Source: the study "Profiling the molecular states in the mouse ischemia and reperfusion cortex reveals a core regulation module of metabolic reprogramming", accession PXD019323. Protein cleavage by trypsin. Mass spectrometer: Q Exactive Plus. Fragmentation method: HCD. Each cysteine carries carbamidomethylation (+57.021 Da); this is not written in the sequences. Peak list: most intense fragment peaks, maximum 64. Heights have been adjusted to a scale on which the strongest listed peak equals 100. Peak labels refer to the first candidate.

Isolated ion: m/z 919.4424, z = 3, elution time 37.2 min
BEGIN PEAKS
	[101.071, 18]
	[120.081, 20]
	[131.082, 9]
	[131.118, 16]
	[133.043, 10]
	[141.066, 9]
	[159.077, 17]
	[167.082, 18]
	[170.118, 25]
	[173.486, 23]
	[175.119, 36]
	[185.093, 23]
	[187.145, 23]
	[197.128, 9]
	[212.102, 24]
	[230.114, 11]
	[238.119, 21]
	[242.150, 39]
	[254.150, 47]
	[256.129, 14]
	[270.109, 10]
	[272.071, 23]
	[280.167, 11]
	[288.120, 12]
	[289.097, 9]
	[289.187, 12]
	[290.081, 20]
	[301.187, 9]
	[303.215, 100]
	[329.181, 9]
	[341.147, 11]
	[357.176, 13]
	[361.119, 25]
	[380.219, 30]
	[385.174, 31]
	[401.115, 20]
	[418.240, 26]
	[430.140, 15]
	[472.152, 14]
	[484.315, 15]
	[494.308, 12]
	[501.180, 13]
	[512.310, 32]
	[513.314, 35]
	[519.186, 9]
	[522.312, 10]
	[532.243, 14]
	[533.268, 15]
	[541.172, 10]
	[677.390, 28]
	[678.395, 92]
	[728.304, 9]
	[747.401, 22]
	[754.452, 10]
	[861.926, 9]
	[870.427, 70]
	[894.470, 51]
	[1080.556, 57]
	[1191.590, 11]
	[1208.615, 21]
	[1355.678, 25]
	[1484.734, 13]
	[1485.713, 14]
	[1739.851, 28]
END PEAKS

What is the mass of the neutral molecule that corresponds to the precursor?
In daltons, 2755.305, from (m/z − 1.00728) × 3.

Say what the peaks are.
y1 +R 175.12; y2 +K 303.22; y3 +D 418.24; y4 +D 533.27; y5 +K(hib) 747.40; y6 +F 894.47; y7 +W 1080.56; y8 +Q 1208.62; y9 +F 1355.68; y10 +E 1484.73; y13 +PSA 1739.85; y13++ 870.43; b2 +GT 159.08; y8-NH3 1191.59; b2-H2O 141.07; b3-H2O 254.15; a2 131.08; internal PS-H2O 167.08; internal PS 185.09; internal VP 197.13; internal ASA-H2O 212.10; internal ASA 230.11; internal PSA-H2O 238.12; internal LQ 242.15; internal PSA 256.13; internal EAS-H2O 270.11; internal CE-H2O 272.07; internal EAS 288.12; internal QC 289.10; internal CE 290.08; internal ASAV 329.18; internal CEA 361.12; internal PSAE 385.17; internal PSAEF 532.24; imm Q 101.07; imm F 120.08; imm C(cam) 133.04

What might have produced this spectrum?
GTLQCEASAVPSAEFQWFK(hib)DDKR
Chance of being right: 90%